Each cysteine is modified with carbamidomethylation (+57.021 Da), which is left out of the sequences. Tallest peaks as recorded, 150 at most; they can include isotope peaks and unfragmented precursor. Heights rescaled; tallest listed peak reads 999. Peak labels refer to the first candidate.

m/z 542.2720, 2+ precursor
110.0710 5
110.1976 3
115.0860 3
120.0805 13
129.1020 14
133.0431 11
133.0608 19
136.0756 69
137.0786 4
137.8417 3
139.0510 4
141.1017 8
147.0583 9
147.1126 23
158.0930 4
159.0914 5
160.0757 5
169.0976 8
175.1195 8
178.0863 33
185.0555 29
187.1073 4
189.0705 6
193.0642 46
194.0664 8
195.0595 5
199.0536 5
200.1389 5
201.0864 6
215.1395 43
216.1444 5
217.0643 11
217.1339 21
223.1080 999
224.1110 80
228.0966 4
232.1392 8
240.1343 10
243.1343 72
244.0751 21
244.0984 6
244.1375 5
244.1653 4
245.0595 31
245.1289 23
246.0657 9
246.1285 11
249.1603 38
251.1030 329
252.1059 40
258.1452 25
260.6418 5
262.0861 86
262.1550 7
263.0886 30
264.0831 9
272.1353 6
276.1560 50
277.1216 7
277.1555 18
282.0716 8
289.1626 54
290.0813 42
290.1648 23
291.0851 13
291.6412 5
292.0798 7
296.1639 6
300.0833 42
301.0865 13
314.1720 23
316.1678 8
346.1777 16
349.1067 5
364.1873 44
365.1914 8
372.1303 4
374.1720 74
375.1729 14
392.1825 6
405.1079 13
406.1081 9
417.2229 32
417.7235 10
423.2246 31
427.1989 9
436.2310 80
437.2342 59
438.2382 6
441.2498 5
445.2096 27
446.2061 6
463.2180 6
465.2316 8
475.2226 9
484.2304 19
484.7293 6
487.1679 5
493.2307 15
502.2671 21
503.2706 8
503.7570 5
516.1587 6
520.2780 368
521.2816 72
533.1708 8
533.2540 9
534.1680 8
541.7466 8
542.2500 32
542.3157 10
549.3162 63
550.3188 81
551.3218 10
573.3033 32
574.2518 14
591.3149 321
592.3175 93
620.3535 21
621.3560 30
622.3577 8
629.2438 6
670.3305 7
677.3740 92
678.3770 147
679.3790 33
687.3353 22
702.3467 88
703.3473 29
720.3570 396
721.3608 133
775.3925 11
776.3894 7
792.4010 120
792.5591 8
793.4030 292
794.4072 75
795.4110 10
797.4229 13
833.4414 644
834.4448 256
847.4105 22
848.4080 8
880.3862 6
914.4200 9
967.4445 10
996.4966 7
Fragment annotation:
* 147.11 = y_1 +K
* 276.16 = y_2 +E
* 423.22 = y_3 +F
* 520.28 = y_4 +P
* 260.64 = y_4++
* 591.31 = y_5 +A
* 296.16 = y_5++
* 720.36 = y_6 +E
* 833.44 = y_7 +L
* 417.22 = y_7++
* 996.50 = y_8 +Y
* 251.10 = b_2 +SY
* 364.19 = b_3 +L
* 493.23 = b_4 +E
* 129.10 = y_1-H2O
* 258.15 = y_2-H2O
* 502.27 = y_4-H2O
* 573.30 = y_5-H2O
* 702.35 = y_6-H2O
* 346.18 = b_3-H2O
* 475.22 = b_4-H2O
* 223.11 = a_2
* 465.23 = a_4
* 141.10 = int. AP-CO
* 169.10 = int. AP
* 201.09 = int. EA
* 215.14 = int. LE-CO
* 217.13 = int. PF-CO
* 243.13 = int. LE
* 245.13 = int. PF
* 249.16 = int. YL-CO
* 277.16 = int. YL
* 314.17 = int. LEA
* 316.17 = int. APF
* 374.17 = int. PFE
* 445.21 = int. EAPF
* 120.08 = imm. F
* 136.08 = imm. Y
* 137.08 = imm. Y isotope
* 216.14 = int. LE-CO isotope
* 224.11 = a_2 isotope
* 244.14 = int. LE isotope
* 252.11 = b_2 isotope
* 365.19 = b_3 isotope
* 375.17 = int. PFE isotope
* 417.72 = y_7++ isotope
* 503.27 = y_4-H2O isotope
* 521.28 = y_4 isotope
* 592.32 = y_5 isotope
* 703.35 = y_6-H2O isotope
* 721.36 = y_6 isotope
* 834.44 = y_7 isotope
Proposed peptide: SYLEAPFEK
Match confidence: firm, 99%
Not ruled out: none
Mods: none
Molecular formula: C51H74N10O16
Monoisotopic mass: 1082.5284 Da
Precursor mass error: +0.9 ppm
Bond coverage: 8 of 8
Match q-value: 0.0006
Observed mass: 1082.529 Da
Residues whose order the peaks leave open: none

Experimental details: Source species: Lepeophtheirus salmonis. Sample conditions: material: cement (egg string material); time: adult female; extract: SDS-PAGE gel band at 100 kDa. The protease here was trypsin. Instrument: Orbitrap Eclipse (fragmentation by HCD).